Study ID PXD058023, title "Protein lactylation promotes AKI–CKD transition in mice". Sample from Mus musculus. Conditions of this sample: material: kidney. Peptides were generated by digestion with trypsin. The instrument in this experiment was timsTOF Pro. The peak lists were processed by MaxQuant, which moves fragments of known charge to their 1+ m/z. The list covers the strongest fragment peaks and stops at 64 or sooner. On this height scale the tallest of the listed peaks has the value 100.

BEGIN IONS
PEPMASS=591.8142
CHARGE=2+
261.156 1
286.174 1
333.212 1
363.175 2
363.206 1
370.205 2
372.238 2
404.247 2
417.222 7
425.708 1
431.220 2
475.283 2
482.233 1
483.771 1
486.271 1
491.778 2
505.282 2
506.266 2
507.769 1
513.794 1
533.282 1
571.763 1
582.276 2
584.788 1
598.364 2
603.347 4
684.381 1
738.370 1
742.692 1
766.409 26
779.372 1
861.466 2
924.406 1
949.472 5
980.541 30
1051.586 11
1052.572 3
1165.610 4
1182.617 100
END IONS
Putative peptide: MAK[+86.0368]YQAAVSK (strong)
Mods: hydroxyisobutyrylation on K3
Molecular formula: C52H87N13O16S
Matched intensity: 82%
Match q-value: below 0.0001
From protein: LIM domain and actin-binding protein 1 (Lima1, Q9ERG0)
Residues: 271-280
Precursor neutral mass: 1181.614 Da
Stretches of unproven order: S9-K10
Explained peaks: 333.212 (y3); 370.205 (QAAV internal); 404.247 (y4); 417.222 (b3); 425.708 (b7^2+); 475.283 (y5); 603.347 (y6); 766.409 (y7); 779.372 (b6); 949.472 (b8); 980.541 (y8); 1051.586 (y9); 1182.617 (p)